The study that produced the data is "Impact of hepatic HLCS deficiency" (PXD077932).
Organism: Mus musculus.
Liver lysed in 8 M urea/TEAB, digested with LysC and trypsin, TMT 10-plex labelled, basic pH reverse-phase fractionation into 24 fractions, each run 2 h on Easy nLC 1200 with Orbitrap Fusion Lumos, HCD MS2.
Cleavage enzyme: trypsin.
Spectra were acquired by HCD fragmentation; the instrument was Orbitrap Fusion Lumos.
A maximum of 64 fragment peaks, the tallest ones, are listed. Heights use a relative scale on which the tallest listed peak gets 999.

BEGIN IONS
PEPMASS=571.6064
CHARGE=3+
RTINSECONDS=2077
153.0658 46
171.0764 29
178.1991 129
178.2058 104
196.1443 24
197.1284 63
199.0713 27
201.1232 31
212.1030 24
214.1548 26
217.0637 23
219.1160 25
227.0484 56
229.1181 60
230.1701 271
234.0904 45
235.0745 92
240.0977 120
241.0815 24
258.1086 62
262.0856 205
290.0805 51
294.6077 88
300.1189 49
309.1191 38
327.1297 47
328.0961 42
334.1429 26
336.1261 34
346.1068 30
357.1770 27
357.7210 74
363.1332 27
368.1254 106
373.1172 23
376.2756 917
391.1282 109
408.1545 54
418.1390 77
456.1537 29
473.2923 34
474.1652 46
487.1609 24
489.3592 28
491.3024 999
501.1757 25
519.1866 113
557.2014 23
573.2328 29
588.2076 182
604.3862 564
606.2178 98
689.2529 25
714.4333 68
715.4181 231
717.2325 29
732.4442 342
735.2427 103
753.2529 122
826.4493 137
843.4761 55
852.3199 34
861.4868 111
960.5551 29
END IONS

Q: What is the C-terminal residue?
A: Lysine, K.

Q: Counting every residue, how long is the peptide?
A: The peptide is 12 residues long.

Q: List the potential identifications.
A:
  TC(cam)EQSM(ox)VEQLDK(tmt), confident

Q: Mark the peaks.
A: 201.12: int VE-CO | 217.06: int SM(ox)-H2O | 229.12: int VE | 230.17: tag ion | 234.09: a2 | 235.07: int SM(ox) | 240.10: int EQ-H2O | 258.11: int EQ | 262.09: b2 | 290.08: int C(cam)E | 334.14: int SM(ox)V | 357.18: int VEQ | 357.72: y4-H2O++ | 363.13: a3 | 373.12: b3-H2O | 376.28: y1 | 391.13: b3 | 418.14: int C(cam)EQ | 473.29: y2-H2O | 491.30: y2 | 501.18: b4-H2O | 519.19: b4 | 588.21: b5-H2O | 604.39: y3 | 606.22: b5 | 689.25: b6-CH4SO | 714.43: y4-H2O | 715.42: y4-NH3 | 732.44: y4 | 735.24: b6-H2O | 753.25: b6 | 843.48: y5-H2O | 852.32: b7 | 861.49: y5 | 960.56: y6

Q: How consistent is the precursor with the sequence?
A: The theoretical m/z is 571.6059, which gives an error of +0.8 ppm.